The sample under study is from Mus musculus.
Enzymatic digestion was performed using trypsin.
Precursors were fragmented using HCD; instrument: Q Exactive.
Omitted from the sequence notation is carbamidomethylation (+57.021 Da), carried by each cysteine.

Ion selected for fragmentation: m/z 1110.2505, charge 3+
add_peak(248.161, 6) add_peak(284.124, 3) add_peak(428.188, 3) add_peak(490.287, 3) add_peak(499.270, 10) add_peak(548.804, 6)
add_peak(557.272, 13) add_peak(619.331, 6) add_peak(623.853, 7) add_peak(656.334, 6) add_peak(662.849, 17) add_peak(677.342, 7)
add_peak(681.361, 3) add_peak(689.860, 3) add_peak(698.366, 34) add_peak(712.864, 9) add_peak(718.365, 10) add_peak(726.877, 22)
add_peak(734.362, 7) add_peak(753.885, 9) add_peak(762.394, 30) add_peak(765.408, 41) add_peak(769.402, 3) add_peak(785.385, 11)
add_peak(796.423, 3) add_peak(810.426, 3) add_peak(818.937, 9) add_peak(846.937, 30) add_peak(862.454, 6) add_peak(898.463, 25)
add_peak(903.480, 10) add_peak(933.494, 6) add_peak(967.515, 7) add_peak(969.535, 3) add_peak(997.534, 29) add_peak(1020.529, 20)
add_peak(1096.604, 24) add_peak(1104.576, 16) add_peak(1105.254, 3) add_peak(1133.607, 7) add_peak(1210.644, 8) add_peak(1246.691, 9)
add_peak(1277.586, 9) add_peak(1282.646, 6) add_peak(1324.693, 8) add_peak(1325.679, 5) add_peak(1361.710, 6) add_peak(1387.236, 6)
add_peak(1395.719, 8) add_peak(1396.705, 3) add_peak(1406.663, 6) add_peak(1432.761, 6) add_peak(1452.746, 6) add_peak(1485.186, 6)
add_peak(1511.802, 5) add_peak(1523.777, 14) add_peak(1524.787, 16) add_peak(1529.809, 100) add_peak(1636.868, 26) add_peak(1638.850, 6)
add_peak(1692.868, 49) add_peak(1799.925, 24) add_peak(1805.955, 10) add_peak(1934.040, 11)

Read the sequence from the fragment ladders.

Neutral mass 3327.730 Da (precursor m/z 1110.2505, 3+).

y ions: C-terminus first, starting mass water plus a proton (19.018):
y2 248.161: +229.143 = a gap that fits K + T (order open)
y4 490.287: +242.126 = a gap that fits E + L/I, or K + N (order open)
y5 619.331: +129.044 = E
y6 734.362: +115.031 = D
y7 862.454: +128.092 = K
y8 933.494: +71.040 = A
y9 1020.529: +87.035 = S
y10 1133.607: +113.078 = L/I
y11 1246.691: +113.084 = L/I
y12 1361.710: +115.019 = D
y13 1432.761: +71.051 = A
y14 1529.809: +97.048 = P
y15 1692.868: +163.059 = Y
y16 1805.955: +113.087 = L/I
The gap from the last y ion to the whole peptide (MH+) is 1522.78, which corresponds to unidentified residues

In the b series, reading runs from the N-terminus and begins at a proton (1.007):
b(n) 557.272: +556.265 = unidentified residues
b(n) 656.334: +99.062 = V
b(n) 785.385: +129.051 = E
b(n) 898.463: +113.078 = L/I
b(n) 997.534: +99.071 = V
b(n) 1096.604: +99.070 = V
b(n) 1210.644: +114.040 = N
b(n) 1324.693: +114.049 = N
b(n) 1395.719: +71.026 = A
b(n) 1452.746: +57.027 = G
b(n) 1523.777: +71.031 = A
b(n) 1636.868: +113.091 = L/I
b(n) 1799.925: +163.057 = Y

Together the steps give [556.265]VELVVNNAGALYPADLLSAKDE[242.126][229.143], with each open stretch written as its mass. L = Leu or Ile.

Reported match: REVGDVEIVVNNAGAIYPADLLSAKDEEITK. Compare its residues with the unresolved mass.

556.265: REVGD, 556.261 by calculation
242.126: EI, 242.127 by calculation
229.143: TK, 229.143 by calculation
Its calculated mass is 3327.720 Da, and the precursor gives 3327.730.

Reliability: confident, 99%
Fragment matches: 248.16 y2, 284.12 PAD internal, 490.29 y4, 499.27 b9 2+, 548.80 b10 2+, 557.27 b5, 619.33 y5, 623.85 y11 2+, 656.33 b6, 662.85 b12 2+, 681.36 y12 2+, 689.86 b13-NH3 2+, 698.37 b13 2+, 718.37 b14-NH3 2+, 726.88 b14 2+, 734.36 y6, 753.89 b15-NH3 2+, 762.39 b15 2+, 765.41 y14 2+, 785.39 b7, 810.43 b16-NH3 2+, 818.94 b16 2+, 846.94 y15 2+, 862.45 y7, 898.46 b8, 903.48 y16 2+, 933.49 y8, 967.52 y18 2+, 969.54 a9, 997.53 b9, 1020.53 y9, 1096.60 b10, 1104.58 precursor-NH3 3+, 1133.61 y10, 1210.64 b11, 1246.69 y11, 1324.69 b12, 1361.71 y12, 1395.72 b13, 1432.76 y13, 1452.75 b14, 1511.80 y14-H2O, 1523.78 b15, 1524.79 b15 13C, 1529.81 y14, 1636.87 b16, 1692.87 y15, 1799.93 b17, 1805.96 y16